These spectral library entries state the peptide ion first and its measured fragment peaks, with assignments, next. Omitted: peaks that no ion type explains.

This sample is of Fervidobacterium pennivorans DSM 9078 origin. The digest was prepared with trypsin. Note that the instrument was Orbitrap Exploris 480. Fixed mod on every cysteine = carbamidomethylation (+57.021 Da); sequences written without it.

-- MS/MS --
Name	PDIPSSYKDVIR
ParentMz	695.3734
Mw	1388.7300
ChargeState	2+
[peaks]
136.076 (39) Imm-Y
175.119 (54) y1
185.091 (114) a2
213.087 (999) b2
298.177 (35) a3
326.171 (185) b3
387.272 (75) y3
484.264 (45) y8²⁺
502.298 (37) y4
532.792 (346) y9²⁺
589.327 (54) y10²⁺
630.393 (32) y5
793.465 (38) y6
880.486 (69) y7
1064.574 (985) y9
Probability: 0.99

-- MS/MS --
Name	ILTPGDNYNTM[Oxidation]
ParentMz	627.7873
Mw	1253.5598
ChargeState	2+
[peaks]
136.076 (86) Imm-Y
155.082 (34) int(PG)
166.053 (615) y1
171.113 (51) int(TP-CO)
199.108 (29) int(TP)
199.181 (826) a2
203.102 (67) y2-CH4SO
215.139 (159) int(LT)
227.175 (999) b2
249.091 (144) y2-H2O
267.101 (516) y2
270.110 (94) int(PGD)
278.113 (52) int(NY)
328.221 (228) b3
363.133 (138) y3-H2O
364.119 (97) y3-NH3
381.145 (42) y3
384.150 (157) int(PGDN)
526.200 (41) y4-H2O
547.215 (188) int(PGDNY)
661.258 (131) int(PGDNYN)
813.269 (37) y7-NH3
863.349 (150) y8-CH4SO
909.347 (125) y8-H2O
910.333 (138) y8-NH3
927.356 (143) y8
Probability: 0.99

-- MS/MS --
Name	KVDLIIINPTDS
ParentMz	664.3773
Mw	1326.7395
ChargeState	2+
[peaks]
171.111 (633) int(PT-CO)
199.108 (447) int(PT)
203.066 (561) y2-H2O
221.077 (492) y2
296.123 (668) int(PTD-H2O)
314.136 (363) int(PTD)
419.176 (727) y4
438.275 (343) b4-H2O
455.288 (379) b8²⁺
456.279 (428) b4
533.231 (283) y5
569.366 (763) b5
682.443 (987) b6
795.536 (999) b7
909.580 (547) b8
Probability: 0.99